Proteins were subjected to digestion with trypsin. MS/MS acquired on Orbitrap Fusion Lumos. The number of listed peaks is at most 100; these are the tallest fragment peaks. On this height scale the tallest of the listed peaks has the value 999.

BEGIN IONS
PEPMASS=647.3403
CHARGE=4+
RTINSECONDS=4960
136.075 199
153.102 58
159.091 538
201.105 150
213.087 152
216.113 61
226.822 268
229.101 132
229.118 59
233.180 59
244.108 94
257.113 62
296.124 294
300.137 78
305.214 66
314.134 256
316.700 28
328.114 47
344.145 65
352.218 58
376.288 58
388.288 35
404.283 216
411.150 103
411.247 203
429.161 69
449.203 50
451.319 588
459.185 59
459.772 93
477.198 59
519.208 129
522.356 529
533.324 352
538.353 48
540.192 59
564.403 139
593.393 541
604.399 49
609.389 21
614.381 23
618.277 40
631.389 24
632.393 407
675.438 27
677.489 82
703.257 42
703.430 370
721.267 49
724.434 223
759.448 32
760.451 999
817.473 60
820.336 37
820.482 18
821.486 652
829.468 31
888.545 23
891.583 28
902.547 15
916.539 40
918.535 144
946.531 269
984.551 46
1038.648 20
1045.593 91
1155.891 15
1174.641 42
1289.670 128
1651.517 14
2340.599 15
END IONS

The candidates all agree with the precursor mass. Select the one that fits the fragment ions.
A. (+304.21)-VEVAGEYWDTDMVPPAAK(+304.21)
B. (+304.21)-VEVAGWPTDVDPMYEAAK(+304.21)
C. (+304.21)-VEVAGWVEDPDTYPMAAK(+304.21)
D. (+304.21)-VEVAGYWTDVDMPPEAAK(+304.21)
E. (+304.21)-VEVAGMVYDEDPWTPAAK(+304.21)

C
How many b and y ions match? 8 for A, 9 for B, 16 for C, 9 for D and 8 for E.

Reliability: 99%
Interpreted peaks: 136.075 (imm. Y); 159.091 (imm. W); 201.105 (PM-CO internal); 213.087 (DP internal); 216.113 (GW-CO internal); 229.101 (PM internal); 229.118 (EV internal); 244.108 (GW internal); 296.124 (PDT-H2O internal); 300.137 (PMA internal); 305.214 (intact tag); 314.134 (PDT internal); 328.114 (DPD internal); 344.145 (VED internal); 376.288 (a(1)); 404.283 (b(1)); 411.247 (y(5)++); 429.161 (DPDT internal); 451.319 (y(1)); 477.198 (PDTY internal); 522.356 (y(2)); 533.324 (b(2)); 593.393 (y(3)); 604.399 (a(3)); 614.381 (b(3)-H2O); 632.393 (b(3)); 675.438 (a(4)); 703.430 (b(4)); 724.434 (y(4)); 760.451 (b(5)); 821.486 (y(5)); 918.535 (a(6)); 946.531 (b(6)); 984.551 (y(6)); 1045.593 (b(7)); 1174.641 (b(8)); 1289.670 (b(9))